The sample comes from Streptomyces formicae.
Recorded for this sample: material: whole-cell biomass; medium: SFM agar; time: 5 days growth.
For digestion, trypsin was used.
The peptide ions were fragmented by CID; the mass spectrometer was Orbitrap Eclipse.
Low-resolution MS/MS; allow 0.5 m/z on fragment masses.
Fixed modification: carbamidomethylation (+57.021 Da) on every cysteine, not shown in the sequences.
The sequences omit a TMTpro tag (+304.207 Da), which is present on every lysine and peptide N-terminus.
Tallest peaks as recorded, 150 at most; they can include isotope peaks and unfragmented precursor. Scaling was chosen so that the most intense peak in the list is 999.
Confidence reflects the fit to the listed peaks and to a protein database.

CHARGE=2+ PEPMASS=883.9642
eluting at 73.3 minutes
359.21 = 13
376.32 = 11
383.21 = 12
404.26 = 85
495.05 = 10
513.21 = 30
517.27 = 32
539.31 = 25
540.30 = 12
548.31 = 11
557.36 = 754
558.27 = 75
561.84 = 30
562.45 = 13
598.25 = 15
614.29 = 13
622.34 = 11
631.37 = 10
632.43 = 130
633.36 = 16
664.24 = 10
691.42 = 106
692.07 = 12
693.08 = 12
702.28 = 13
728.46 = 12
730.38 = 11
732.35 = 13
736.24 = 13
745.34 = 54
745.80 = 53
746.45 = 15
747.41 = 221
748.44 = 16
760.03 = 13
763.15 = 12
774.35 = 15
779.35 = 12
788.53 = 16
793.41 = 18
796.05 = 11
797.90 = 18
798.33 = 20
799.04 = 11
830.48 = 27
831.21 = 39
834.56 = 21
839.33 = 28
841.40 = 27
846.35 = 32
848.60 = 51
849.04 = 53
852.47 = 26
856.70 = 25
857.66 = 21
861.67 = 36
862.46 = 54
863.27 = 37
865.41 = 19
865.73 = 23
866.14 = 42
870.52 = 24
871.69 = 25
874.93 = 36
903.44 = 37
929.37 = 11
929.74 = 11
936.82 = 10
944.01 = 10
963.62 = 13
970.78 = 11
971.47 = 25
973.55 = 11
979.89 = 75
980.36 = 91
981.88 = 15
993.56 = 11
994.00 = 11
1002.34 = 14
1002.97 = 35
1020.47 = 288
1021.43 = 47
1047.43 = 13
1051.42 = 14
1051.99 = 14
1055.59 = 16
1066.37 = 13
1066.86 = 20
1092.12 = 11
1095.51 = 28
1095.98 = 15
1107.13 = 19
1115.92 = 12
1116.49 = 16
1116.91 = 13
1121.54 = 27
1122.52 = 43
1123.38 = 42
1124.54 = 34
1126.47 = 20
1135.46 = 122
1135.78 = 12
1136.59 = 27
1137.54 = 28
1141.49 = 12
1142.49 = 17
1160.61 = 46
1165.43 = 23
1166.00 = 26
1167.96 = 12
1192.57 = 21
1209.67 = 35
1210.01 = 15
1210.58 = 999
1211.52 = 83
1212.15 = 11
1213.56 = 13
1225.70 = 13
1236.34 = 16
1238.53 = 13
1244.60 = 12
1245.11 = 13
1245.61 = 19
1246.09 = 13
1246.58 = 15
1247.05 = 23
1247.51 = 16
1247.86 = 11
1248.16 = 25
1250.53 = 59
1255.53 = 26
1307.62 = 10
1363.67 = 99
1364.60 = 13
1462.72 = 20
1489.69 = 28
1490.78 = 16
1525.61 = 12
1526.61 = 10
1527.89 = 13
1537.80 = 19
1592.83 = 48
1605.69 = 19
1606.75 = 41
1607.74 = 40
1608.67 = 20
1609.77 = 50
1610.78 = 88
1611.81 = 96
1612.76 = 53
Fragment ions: 557.36: y5, 1020.47: y10, 1135.46: y11 +D, 1250.53: y12 +D, 1363.67: y13 +I, 404.26: b1 +V, 517.27: b2 +I, 632.43: b3 +D, 747.41: b4 +D, 1095.51: b8, 1210.58: b9 +D, 1592.83: b13, 539.31: y5-H2O, 1192.57: b9-H2O, 874.93: prec-H2O++, 558.27: y5 iso1, 633.36: b3 iso1, 748.44: b4 iso1, 1021.43: y10 iso1, 1211.52: b9 iso1, 1364.60: y13 iso1
Matches:
1) VIDDGSGFDPTAIR - very strong, 99%
Mods: only the fixed ones | Formula: C71[13C]7H124N18[15N]2O26 | Calculated monoisotopic mass: 1765.9171 Da | Precursor mass error: -1.9 ppm | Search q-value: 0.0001 | Residues the ladder does not order: G5-F8, P10-I13